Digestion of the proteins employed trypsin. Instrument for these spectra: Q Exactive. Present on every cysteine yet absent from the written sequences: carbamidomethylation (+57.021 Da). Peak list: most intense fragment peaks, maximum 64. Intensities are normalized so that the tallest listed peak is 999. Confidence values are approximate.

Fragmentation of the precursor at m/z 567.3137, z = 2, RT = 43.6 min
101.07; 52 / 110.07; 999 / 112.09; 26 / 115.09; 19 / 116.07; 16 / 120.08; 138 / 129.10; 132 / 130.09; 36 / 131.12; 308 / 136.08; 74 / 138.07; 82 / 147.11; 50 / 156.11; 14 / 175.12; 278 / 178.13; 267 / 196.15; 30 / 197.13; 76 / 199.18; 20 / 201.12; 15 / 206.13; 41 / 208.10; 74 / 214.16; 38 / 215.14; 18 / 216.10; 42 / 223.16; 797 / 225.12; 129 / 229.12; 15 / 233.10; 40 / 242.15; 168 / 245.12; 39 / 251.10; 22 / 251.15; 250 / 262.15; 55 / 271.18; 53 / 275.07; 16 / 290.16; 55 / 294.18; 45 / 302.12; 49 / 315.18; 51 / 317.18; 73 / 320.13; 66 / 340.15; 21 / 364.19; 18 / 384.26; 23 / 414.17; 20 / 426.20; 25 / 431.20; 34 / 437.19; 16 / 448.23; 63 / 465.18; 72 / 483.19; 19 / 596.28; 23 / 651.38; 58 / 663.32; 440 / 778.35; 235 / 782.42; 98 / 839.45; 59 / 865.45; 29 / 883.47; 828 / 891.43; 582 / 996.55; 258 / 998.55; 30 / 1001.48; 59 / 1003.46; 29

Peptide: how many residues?
The peptide has 9 residues.

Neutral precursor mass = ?
The m/z less the proton mass (1.00728), all multiplied by 2, is 1132.613 Da.

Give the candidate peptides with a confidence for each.
HITMSYILR [0.99]

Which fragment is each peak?
H immonium 110.07
y7 883.47
a2 223.16
y1 175.12
y8 996.55
b2 251.15
y6 782.42
int. IT-H2O 197.13
Y immonium 136.08
int. TMS 320.13
y5 651.38
y2-NH3 271.18
int. TMS-H2O 302.12
int. TM 233.10
R-NH3 immonium 112.09
y3-NH3 384.26
int. SY 251.10
int. TMSY 483.19
int. SYI 364.19
int. IT 215.14
Another precursor seems to contribute: LQLDSQWSR [z=2] - b2 242.15, y2 262.15, y3 448.23, y5 663.32, y6 778.35, y7 891.43